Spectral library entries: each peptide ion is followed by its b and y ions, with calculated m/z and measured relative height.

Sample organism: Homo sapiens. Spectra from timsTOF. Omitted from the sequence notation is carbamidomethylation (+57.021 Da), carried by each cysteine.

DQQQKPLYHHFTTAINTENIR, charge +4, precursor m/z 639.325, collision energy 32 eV
x: 402.246, rel: 297, assignment: y3
x: 531.289, rel: 76, assignment: y4
x: 628.305, rel: 678, assignment: b5
x: 632.336, rel: 449, assignment: y5
x: 638.315, rel: 1000, assignment: b10^2
x: 708.865, rel: 483, assignment: y12^2
x: 725.358, rel: 517, assignment: b6
x: 746.379, rel: 568, assignment: y6
x: 812.897, rel: 551, assignment: b13^2
x: 848.416, rel: 500, assignment: b14^2
x: 859.463, rel: 559, assignment: y7
x: 904.958, rel: 593, assignment: b15^2
x: 1031.548, rel: 169, assignment: y9
x: 1132.596, rel: 780, assignment: y10
x: 1138.564, rel: 424, assignment: b9

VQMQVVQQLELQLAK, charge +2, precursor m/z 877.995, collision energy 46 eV
x: 228.134, rel: 567, assignment: b2
x: 331.234, rel: 533, assignment: y3
x: 359.175, rel: 417, assignment: b3
x: 459.293, rel: 383, assignment: y4
x: 487.233, rel: 1000, assignment: b4
x: 572.377, rel: 325, assignment: y5
x: 586.302, rel: 883, assignment: b5
x: 701.419, rel: 633, assignment: y6
x: 813.429, rel: 450, assignment: b7
x: 814.503, rel: 692, assignment: y7
x: 941.487, rel: 375, assignment: b8
x: 942.562, rel: 583, assignment: y8
x: 1054.571, rel: 700, assignment: b9
x: 1070.620, rel: 775, assignment: y9
x: 1169.689, rel: 467, assignment: y10
x: 1268.757, rel: 592, assignment: y11
x: 1396.816, rel: 283, assignment: y12
x: 1527.856, rel: 233, assignment: y13

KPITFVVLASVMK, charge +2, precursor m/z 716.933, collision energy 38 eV
x: 278.153, rel: 815, assignment: y2
x: 339.239, rel: 739, assignment: b3
x: 440.287, rel: 756, assignment: b4
x: 464.254, rel: 1000, assignment: y4
x: 587.355, rel: 487, assignment: b5
x: 648.375, rel: 521, assignment: y6
x: 686.424, rel: 689, assignment: b6
x: 747.443, rel: 319, assignment: y7
x: 785.492, rel: 832, assignment: b7
x: 846.512, rel: 160, assignment: y8
x: 969.613, rel: 328, assignment: b9
x: 993.580, rel: 386, assignment: y9
x: 1056.645, rel: 647, assignment: b10
x: 1094.628, rel: 227, assignment: y10
x: 1207.712, rel: 260, assignment: y11
x: 1286.754, rel: 252, assignment: b12
x: 1304.765, rel: 277, assignment: y12

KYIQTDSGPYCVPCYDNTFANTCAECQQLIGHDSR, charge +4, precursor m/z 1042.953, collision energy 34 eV
x: 292.166, rel: 486, assignment: b2
x: 571.258, rel: 386, assignment: y5
x: 577.280, rel: 628, assignment: b10^2
x: 634.356, rel: 486, assignment: b5
x: 657.295, rel: 779, assignment: b11^2
x: 706.829, rel: 1000, assignment: b12^2
x: 707.331, rel: 743, assignment: y12^2
x: 787.346, rel: 428, assignment: y13^2
x: 835.371, rel: 536, assignment: b14^2
x: 893.436, rel: 343, assignment: b8
x: 916.903, rel: 457, assignment: b15^2
x: 930.410, rel: 350, assignment: y16^2
x: 1003.944, rel: 136, assignment: y17^2
x: 1031.438, rel: 393, assignment: b17^2
x: 1081.962, rel: 264, assignment: b18^2
x: 1111.489, rel: 872, assignment: y19^2
x: 1153.552, rel: 171, assignment: b10
x: 1155.496, rel: 407, assignment: b19^2
x: 1250.534, rel: 407, assignment: y21^2
x: 1379.076, rel: 586, assignment: y23^2
x: 1412.651, rel: 186, assignment: b12
x: 1413.654, rel: 271, assignment: y12

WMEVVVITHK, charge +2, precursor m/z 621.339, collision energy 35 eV
x: 284.172, rel: 680, assignment: y2
x: 318.127, rel: 1000, assignment: b2
x: 498.303, rel: 701, assignment: y4
x: 597.372, rel: 959, assignment: y5
x: 696.440, rel: 371, assignment: y6
x: 744.375, rel: 732, assignment: b6
x: 795.509, rel: 196, assignment: y7
x: 924.551, rel: 371, assignment: y8
x: 1055.592, rel: 454, assignment: y9

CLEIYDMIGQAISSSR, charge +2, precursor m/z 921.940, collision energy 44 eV
x: 262.151, rel: 370, assignment: y2
x: 274.122, rel: 317, assignment: b2
x: 349.183, rel: 344, assignment: y3
x: 403.165, rel: 1000, assignment: b3
x: 436.215, rel: 432, assignment: y4
x: 516.249, rel: 229, assignment: b4
x: 549.299, rel: 357, assignment: y5
x: 620.336, rel: 286, assignment: y6
x: 679.312, rel: 335, assignment: b5
x: 748.395, rel: 251, assignment: y7
x: 794.339, rel: 458, assignment: b6
x: 805.416, rel: 758, assignment: y8
x: 918.500, rel: 251, assignment: y9
x: 925.379, rel: 167, assignment: b7
x: 1038.464, rel: 401, assignment: b8
x: 1049.541, rel: 211, assignment: y10
x: 1095.485, rel: 282, assignment: b9
x: 1164.568, rel: 216, assignment: y11
x: 1327.631, rel: 348, assignment: y12
x: 1440.715, rel: 119, assignment: y13

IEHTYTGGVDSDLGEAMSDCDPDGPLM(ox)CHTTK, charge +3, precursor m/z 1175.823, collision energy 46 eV
x: 380.193, rel: 975, assignment: b3
x: 481.241, rel: 962, assignment: b4
x: 636.789, rel: 1000, assignment: y11^2
x: 694.303, rel: 734, assignment: y12^2
x: 745.352, rel: 785, assignment: b6
x: 774.318, rel: 835, assignment: y13^2
x: 958.463, rel: 949, assignment: b9
x: 1060.491, rel: 620, assignment: y9
x: 1069.418, rel: 772, assignment: y19^2
x: 1523.115, rel: 671, assignment: y28^2

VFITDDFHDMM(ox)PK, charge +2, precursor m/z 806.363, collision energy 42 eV
x: 244.166, rel: 1000, assignment: y2
x: 247.144, rel: 828, assignment: b2
x: 360.228, rel: 365, assignment: b3
x: 522.241, rel: 138, assignment: y4
x: 576.303, rel: 297, assignment: b5
x: 637.268, rel: 386, assignment: y5
x: 691.330, rel: 283, assignment: b6
x: 921.396, rel: 241, assignment: y7
x: 1036.423, rel: 414, assignment: y8
x: 1090.484, rel: 372, assignment: b9
x: 1252.497, rel: 841, assignment: y10